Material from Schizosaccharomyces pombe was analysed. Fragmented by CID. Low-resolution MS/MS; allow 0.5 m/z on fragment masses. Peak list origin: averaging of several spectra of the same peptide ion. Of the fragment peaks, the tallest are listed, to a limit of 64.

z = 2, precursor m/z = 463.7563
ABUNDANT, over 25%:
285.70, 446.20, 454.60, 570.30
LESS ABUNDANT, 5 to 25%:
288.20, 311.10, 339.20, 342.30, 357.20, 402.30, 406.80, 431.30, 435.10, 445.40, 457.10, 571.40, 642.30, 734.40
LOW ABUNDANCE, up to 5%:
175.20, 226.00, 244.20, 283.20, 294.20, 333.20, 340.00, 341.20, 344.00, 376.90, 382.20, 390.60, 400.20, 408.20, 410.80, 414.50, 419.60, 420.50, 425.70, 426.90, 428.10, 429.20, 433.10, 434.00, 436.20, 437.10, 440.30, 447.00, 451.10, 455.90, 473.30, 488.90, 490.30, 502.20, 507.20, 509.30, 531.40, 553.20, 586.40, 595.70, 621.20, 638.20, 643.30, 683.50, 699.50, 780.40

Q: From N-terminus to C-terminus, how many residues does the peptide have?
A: It contains 8 residues.

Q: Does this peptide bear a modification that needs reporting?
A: No, none.

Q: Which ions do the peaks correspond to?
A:
175.20 → y1 +R
288.20 → y2 +I
402.30 → y3 +N
473.30 → y4 +A
570.30 → y5 +P
285.70 → y5²⁺
683.50 → y6 +L
244.20 → b2 +EN
357.20 → b3 +L
339.20 → b3-H2O
734.40 → b7-H2O
454.60 → precursor-H2O²⁺
571.40 → y5 M+1

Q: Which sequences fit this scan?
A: ENLPANIR
Certainty: secure, 99%